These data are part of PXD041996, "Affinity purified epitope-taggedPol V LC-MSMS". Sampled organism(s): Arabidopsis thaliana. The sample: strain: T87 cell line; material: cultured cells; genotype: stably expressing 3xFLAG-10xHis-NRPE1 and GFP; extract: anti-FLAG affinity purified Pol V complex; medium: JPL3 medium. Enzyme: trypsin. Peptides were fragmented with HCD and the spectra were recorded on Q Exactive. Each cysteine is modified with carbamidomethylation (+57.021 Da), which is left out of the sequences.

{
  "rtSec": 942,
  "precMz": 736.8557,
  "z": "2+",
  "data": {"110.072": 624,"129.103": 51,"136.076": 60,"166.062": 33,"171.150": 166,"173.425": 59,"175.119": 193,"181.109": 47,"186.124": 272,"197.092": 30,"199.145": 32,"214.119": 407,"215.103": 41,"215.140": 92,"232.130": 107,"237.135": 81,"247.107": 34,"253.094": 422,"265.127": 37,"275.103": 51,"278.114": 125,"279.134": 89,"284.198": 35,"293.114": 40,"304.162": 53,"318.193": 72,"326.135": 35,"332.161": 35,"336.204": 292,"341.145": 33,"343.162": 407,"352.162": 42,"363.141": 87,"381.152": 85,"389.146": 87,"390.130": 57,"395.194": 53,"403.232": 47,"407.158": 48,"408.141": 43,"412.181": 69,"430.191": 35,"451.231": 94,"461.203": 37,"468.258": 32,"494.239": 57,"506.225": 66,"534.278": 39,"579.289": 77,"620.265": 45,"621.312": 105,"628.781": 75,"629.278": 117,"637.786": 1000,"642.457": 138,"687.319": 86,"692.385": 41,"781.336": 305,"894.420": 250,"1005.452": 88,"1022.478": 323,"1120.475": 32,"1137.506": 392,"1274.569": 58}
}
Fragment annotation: 175.119 -> y1 +R, 304.162 -> y2 +E, 403.232 -> y3 +V, 781.336 -> y6 +CSM, 894.420 -> y7 +L, 1022.478 -> y8 +Q, 1137.506 -> y9 +D, 1274.569 -> y10 +H, 637.786 -> y10 2+, 687.319 -> y11 2+ +V, 199.145 -> b2 +VV, 336.204 -> b3 +H, 451.231 -> b4 +D, 579.289 -> b5 +Q, 1005.452 -> y8-NH3, 1120.475 -> y9-NH3, 628.781 -> y10-H2O 2+, 629.278 -> y10-NH3 2+, 318.193 -> b3-H2O, 171.150 -> a2, 237.135 -> int VH, 253.094 -> int HD, 352.162 -> int VHD, 381.152 -> int HDQ, 494.239 -> int HDQL, 110.072 -> imm(H)
Candidates, best first:
1. VVHDQLCSMVER [99%]
Formula: C60H101N19O20S2
Theoretical neutral mass: 1471.6912 Da
Mass error: +3.9 ppm
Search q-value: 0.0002
Order taken from the database: C7-M9